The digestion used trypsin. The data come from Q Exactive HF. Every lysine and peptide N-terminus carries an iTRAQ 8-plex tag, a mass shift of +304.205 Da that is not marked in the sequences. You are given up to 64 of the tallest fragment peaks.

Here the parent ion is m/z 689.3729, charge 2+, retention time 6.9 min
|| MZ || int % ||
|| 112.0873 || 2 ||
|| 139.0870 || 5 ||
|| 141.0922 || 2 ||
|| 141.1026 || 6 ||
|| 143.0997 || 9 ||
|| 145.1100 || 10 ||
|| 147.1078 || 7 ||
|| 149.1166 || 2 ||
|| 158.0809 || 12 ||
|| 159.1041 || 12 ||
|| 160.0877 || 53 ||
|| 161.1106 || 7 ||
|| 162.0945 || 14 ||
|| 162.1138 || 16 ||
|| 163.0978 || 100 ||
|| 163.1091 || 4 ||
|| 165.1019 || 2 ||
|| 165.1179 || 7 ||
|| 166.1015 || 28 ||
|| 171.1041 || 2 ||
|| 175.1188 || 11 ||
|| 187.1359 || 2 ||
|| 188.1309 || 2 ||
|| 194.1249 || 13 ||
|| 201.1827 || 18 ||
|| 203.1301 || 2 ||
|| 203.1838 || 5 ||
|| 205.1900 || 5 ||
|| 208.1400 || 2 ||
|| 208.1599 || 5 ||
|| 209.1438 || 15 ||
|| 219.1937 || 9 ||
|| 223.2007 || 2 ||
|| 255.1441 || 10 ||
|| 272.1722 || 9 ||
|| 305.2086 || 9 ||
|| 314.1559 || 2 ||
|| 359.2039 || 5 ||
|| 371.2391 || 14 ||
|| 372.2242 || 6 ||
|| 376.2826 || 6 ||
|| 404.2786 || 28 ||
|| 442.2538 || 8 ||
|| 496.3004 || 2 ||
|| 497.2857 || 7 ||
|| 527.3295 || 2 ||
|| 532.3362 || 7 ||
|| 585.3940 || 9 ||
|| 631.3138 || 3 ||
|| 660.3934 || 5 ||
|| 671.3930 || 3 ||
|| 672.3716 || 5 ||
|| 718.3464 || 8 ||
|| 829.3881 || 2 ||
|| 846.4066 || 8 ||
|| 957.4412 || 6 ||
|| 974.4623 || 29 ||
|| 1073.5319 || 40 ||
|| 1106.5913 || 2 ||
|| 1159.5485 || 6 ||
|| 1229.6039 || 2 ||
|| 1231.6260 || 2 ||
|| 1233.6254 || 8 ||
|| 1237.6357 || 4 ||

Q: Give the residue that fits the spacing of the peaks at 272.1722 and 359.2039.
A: The residue mass of serine (S) is 87.0320, which matches the gap of 87.0317.

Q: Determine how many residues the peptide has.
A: 10 amino acid residues.

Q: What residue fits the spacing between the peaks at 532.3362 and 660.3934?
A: Subtraction gives 128.0572, which matches the residue mass of glutamine (Q) (128.0586).

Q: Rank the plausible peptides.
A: VQQSGNTSPR [0.99]

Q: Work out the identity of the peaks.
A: immonium R-17 at 112.0873, y(1) at 175.1188, y(2)-17 at 255.1441, y(2) at 272.1722, y(3) at 359.2039, a(1) at 376.2826, b(1) at 404.2786, b(2) at 532.3362, y(6) at 631.3138, b(3) at 660.3934, y(7) at 718.3464, y(8)-17 at 829.3881, y(8) at 846.4066, y(9)-17 at 957.4412, y(9) at 974.4623

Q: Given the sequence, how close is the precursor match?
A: The theoretical value, m/z 689.3730, yields a relative error of -0.2 ppm.